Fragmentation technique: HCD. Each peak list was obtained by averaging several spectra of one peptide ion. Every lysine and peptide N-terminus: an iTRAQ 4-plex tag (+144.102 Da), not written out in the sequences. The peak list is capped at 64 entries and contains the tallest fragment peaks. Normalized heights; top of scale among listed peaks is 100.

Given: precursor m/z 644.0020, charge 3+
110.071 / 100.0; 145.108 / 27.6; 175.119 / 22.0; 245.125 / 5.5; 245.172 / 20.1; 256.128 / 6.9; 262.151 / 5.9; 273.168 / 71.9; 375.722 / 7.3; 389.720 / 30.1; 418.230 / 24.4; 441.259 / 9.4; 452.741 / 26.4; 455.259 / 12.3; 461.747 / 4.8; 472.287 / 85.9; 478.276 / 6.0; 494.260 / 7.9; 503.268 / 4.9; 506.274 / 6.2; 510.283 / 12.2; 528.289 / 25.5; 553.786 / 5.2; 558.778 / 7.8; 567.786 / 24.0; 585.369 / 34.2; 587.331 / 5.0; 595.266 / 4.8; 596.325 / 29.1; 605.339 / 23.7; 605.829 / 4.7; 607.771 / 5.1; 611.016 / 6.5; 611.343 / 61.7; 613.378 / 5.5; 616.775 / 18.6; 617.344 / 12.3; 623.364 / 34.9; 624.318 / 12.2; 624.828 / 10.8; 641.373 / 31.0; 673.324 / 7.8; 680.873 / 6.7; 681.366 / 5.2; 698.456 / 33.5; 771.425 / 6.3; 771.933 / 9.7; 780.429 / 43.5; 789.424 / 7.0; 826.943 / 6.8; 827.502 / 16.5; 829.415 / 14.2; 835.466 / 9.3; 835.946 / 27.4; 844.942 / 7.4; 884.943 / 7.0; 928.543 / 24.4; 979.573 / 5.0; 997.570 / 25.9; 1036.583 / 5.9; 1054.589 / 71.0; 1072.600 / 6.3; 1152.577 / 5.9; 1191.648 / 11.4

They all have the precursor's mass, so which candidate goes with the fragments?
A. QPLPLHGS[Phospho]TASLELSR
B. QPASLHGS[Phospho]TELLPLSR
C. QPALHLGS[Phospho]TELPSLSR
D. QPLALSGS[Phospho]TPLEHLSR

Chosen: B (QPASLHGS[Phospho]TELLPLSR).

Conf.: highly likely, 95%
Explained peaks: {"y1+": 175.12, "y2+": 262.15, "y4+": 472.29, "y5+": 585.37, "y6+": 698.46, "y7+": 827.50, "y8+": 928.54, "y15++": 829.42, "b1+": 273.17, "b3+": 441.26, "b4+": 528.29, "b5+": 641.37, "b6++": 389.72, "b7++": 418.23, "b10++": 616.78, "y2-NH3+": 245.13, "y4-NH3+": 455.26, "y9-H3PO4+": 997.57, "y10-H3PO4+": 1054.59, "y11-H3PO4+": 1191.65, "y11-H3PO4++": 596.33, "y15-H3PO4++": 780.43, "b4-H2O+": 510.28, "b5-H2O+": 623.36, "b8-H3PO4++": 452.74, "b9-H3PO4++": 503.27, "b10-H3PO4++": 567.79, "b10-H2O++": 607.77, "b12-H3PO4++": 680.87, "a1+": 245.17, "a5+": 613.38, "parent-H3PO4+++": 611.34, "int. PAS": 256.13, "int. PASLH": 506.27, "H immonium": 110.07, "cleaved tag": 145.11, "b12-H3PO4++ isotope": 681.37}